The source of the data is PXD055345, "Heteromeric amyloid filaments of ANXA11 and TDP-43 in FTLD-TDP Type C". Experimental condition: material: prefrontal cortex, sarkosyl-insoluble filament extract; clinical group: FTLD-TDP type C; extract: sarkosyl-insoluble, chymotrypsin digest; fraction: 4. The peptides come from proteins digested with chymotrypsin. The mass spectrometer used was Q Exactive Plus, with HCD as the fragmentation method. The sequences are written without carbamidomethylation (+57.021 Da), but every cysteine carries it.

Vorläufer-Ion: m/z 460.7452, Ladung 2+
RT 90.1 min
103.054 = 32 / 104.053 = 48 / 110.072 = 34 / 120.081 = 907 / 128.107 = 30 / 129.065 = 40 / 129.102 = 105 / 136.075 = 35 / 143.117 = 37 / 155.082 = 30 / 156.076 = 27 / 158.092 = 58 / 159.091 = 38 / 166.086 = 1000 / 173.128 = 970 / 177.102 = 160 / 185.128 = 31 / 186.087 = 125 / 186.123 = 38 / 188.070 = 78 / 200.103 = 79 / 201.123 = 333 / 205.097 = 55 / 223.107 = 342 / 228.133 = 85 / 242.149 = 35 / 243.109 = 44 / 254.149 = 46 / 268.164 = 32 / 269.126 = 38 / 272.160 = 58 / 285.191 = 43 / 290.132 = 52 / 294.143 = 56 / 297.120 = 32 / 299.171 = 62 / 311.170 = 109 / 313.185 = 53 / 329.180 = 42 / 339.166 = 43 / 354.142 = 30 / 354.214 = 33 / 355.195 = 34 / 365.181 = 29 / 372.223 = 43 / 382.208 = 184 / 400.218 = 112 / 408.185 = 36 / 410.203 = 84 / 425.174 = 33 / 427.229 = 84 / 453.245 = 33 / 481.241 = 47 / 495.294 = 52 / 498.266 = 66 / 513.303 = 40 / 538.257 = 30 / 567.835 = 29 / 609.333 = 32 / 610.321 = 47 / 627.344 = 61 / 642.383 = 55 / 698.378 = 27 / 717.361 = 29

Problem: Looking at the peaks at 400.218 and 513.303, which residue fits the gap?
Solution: The gap amounts to 113.085; the matching residue is leucine or isoleucine (L/I) at residue mass 113.084.

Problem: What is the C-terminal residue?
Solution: That is phenylalanine (F).

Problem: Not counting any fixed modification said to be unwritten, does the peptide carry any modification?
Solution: No.

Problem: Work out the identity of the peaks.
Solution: y1 (166.086) | y2 (223.107) | y3 (294.143) | y4 (408.185) | b2 (201.123) | b3 (272.160) | b4 (329.180) | b5 (400.218) | b6 (513.303) | b7 (627.344) | b8 (698.378) | y2-H2O (205.097) | b3-H2O (254.149) | b4-H2O (311.170) | b5-H2O (382.208) | b6-H2O (495.294) | b7-H2O (609.333) | b7-NH3 (610.321) | a2 (173.128) | a5 (372.223) | int. AG (129.065) | int. NA-CO (158.092) | int. LA (185.128) | int. NA (186.087) | int. AGA (200.103) | int. LN (228.133) | int. LAG (242.149) | int. NAG (243.109) | int. ALN (299.171) | int. LAGA (313.185) | immonium F (120.081)

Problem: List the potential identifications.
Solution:
1. SLAGALNAGF - 0.99

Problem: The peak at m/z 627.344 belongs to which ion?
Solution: The ion observed at m/z 627.344 is b7. It represents the first 7 residues (SLAGALN), charge 1+.